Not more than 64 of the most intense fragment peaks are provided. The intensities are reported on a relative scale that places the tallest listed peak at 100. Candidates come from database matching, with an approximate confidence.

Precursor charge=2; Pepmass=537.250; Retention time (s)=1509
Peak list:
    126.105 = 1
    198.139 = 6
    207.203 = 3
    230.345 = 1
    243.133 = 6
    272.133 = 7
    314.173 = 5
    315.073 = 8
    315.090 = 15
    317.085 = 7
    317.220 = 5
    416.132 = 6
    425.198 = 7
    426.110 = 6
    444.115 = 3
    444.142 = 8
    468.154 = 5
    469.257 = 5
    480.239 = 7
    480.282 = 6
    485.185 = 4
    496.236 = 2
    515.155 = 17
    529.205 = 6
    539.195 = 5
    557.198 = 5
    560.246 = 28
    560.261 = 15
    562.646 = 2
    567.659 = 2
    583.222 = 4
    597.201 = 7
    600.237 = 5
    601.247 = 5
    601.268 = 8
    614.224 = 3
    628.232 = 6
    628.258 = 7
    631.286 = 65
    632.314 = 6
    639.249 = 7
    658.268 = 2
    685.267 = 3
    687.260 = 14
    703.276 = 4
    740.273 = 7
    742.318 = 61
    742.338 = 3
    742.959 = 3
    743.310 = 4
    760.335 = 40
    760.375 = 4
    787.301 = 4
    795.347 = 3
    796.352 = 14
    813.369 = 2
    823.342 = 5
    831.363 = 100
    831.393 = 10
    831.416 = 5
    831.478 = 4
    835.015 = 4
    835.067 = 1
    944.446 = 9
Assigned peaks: 317.22 is y3 +LGK | 560.25 is y4 +Y(+79.97) | 631.29 is y5 +A | 760.34 is y6 +E | 831.36 is y7 +A | 944.45 is y8 +I | 243.13 is b2 +EI | 314.17 is b3 +A | 742.32 is y6-18 | 743.31 is y6-17 | 425.20 is b4-18 | 496.24 is b5-18 | 315.07 is AY(+79.97) internal | 444.12 is EAY(+79.97) internal | 515.16 is AEAY(+79.97) internal | 557.20 is EAY(+79.97)L internal
First choice: EIAEAY(+79.97)LGK, very strong, 99%
Modifications: phosphorylation on Y6
Molecular formula: C45H73N10O18P
Measured neutral mass: 1072.485 Da
Order not fixed by the main ion series: L7-K9

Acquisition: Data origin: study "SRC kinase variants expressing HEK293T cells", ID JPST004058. The sample under study is from Homo sapiens. Digestion was done with trypsin.